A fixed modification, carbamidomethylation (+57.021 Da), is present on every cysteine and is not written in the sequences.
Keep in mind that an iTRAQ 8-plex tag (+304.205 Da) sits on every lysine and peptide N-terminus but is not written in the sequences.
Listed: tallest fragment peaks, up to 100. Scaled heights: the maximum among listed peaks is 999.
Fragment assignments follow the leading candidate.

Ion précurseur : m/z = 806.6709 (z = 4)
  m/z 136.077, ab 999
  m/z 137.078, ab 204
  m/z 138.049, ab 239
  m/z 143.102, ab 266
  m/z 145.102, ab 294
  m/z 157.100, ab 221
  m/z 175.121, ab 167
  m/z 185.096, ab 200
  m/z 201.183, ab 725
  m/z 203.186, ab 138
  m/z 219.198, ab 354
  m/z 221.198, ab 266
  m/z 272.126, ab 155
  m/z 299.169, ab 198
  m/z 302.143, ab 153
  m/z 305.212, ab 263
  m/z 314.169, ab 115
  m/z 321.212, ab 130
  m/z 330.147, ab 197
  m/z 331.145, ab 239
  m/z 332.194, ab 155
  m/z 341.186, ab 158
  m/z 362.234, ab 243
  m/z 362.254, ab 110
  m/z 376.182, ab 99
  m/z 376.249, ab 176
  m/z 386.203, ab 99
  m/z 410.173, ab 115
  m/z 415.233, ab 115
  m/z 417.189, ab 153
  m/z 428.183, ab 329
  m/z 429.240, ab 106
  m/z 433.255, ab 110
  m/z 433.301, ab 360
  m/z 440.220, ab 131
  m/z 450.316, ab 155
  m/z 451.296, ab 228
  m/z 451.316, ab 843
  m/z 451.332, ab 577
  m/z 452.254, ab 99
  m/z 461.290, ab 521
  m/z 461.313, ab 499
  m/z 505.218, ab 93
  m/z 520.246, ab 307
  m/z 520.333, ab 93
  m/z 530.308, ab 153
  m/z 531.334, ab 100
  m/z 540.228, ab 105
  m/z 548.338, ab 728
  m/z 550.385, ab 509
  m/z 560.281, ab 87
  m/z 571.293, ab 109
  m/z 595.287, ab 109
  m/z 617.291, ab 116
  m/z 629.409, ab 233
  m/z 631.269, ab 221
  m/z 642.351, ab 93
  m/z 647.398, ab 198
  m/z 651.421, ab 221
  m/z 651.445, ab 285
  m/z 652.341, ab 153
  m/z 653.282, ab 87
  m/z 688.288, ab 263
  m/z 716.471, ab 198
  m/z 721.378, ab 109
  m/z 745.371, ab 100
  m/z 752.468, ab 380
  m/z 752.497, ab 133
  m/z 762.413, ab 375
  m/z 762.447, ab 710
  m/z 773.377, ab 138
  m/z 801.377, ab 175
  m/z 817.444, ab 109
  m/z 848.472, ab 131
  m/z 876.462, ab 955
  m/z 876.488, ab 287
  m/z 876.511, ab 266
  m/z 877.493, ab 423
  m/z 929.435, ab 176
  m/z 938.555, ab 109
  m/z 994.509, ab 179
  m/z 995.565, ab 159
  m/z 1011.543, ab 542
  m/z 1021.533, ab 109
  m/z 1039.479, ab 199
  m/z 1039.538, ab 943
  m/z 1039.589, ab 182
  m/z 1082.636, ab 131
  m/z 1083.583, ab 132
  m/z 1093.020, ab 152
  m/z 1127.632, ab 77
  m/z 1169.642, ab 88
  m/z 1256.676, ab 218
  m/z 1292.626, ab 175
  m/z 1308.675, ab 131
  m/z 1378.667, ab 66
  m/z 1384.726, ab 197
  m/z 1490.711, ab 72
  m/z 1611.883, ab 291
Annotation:
m/z 451.316: y1 +K
m/z 550.385: y2 +V
m/z 651.445: y3 +T
m/z 752.468: y4 +T
m/z 938.555: y6 +GE
m/z 995.565: y7 +G
m/z 1169.642: y9 +SS
m/z 1256.676: y10 +S
m/z 1384.726: y11 +Q
m/z 362.234: b1 +G
m/z 548.338: b3 +VS
m/z 647.398: b4 +V
m/z 876.462: b6 +DN
m/z 1039.538: b7 +Y
m/z 1021.533: b7-H2O
m/z 1292.626: b10-H2O
m/z 433.301: a2
m/z 520.333: a3
m/z 1011.543: a7
m/z 272.126: internal-PSS
m/z 386.203: internal-GLQS
m/z 136.077: Imm-Y
m/z 305.212: intact tag
m/z 137.078: Imm-Y M+1
Peptide call: GVSVDNYPSSSSGQGLQSSSGGETTVK
Confidence: confident, 99%
Modified residues: only the fixed ones
Share of listed intensity explained: 37%
Bond coverage: 14 of 26
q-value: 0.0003
Precursor neutral mass: 3222.654 Da
Order taken from the database: V2-S3, D5-N6, P8-L16, G22-E23

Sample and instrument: Organism of origin: Arachis hypogaea. Recorded for this sample: run type: fraction series; material: shell; extract: high-pH reversed-phase peptide fraction; itraq channels: mixed treatment conditions. Proteolysis: trypsin. Measurements were performed with TripleTOF 5600 as the instrument.